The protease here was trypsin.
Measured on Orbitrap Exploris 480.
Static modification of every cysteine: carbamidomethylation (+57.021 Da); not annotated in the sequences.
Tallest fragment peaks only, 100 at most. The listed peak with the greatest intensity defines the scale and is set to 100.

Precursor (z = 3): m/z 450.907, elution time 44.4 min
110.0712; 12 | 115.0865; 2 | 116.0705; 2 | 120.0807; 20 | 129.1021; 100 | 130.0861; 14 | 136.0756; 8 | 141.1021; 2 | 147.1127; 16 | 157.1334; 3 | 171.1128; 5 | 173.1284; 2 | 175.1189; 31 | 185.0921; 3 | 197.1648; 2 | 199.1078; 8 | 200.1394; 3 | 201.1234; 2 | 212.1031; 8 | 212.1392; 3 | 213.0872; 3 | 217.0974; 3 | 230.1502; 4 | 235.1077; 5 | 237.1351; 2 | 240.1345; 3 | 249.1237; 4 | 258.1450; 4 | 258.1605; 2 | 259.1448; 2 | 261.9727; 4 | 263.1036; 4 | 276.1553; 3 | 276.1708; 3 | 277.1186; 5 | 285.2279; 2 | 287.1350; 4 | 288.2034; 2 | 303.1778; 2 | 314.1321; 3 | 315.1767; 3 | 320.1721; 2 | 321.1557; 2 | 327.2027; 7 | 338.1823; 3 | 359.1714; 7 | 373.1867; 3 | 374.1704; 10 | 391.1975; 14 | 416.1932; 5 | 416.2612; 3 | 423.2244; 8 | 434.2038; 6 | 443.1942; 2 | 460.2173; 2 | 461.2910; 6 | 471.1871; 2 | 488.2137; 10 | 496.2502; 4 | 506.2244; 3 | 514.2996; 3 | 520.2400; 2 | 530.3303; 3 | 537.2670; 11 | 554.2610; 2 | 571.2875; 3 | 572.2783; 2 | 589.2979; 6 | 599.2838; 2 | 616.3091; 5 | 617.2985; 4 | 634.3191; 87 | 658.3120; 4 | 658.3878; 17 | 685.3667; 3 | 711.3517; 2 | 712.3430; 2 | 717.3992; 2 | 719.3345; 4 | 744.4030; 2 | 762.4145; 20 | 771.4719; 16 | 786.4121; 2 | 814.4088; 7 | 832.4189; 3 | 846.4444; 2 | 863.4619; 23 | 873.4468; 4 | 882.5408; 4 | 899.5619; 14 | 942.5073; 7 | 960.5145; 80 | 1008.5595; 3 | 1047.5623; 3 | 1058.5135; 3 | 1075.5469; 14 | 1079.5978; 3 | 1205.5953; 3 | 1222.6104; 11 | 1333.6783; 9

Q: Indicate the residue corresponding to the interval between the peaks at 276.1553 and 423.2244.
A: The residue mass of phenylalanine (F) is 147.0684, which matches the gap of 147.0691.

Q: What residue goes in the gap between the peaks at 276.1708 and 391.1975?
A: A residue mass of 115.0269, that of aspartate (D), matches the observed gap of 115.0267.

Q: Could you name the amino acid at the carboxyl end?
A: Lysine (K)

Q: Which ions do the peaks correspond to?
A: y_1 (147.1127); y_2 (276.1553); y_3 (423.2244); y_4 (537.2670); y_5 (634.3191); y_6 (762.4145); y_7 (863.4619); y_8 (960.5145); y_10 (1222.6104); b_2 (276.1708); b_3 (391.1975); b_5 (589.2979); b_6 (717.3992); b_9 (1075.5469); y_1-H2O (129.1021); y_1-NH3 (130.0861); y_2-H2O (258.1450); y_4-NH3 (520.2400); y_5-H2O (616.3091); y_5-NH3 (617.2985); y_6-H2O (744.4030); y_8-H2O (942.5073); b_2-H2O (258.1605); b_2-NH3 (259.1448); b_3-H2O (373.1867); b_3-NH3 (374.1704); b_5-H2O (571.2875); a_9 (1047.5623); PT-CO internal (171.1128); DP-CO internal (185.0921); PT internal (199.1078); PN internal (212.1031); TK-H2O internal (212.1392); DP internal (213.0872); TK internal (230.1502); FD-CO internal (235.1077); FE-CO internal (249.1237); FD internal (263.1036); FE internal (277.1186); DPT internal (314.1321); PTK internal (327.2027); PNF internal (359.1714); PNFE internal (488.2137); PTKPNF internal (685.3667); imm F (120.0807)

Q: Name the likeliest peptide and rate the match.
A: KFDPTKPNFEK
Certainty: 99%

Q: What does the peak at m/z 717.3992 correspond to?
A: It is b_6 at m/z 717.3992: the first 6 residues (KFDPTK), charge 1+.

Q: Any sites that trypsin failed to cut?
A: The number of missed sites is 1: after K1.

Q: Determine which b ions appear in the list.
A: b2, b3, b5, b6 and b9.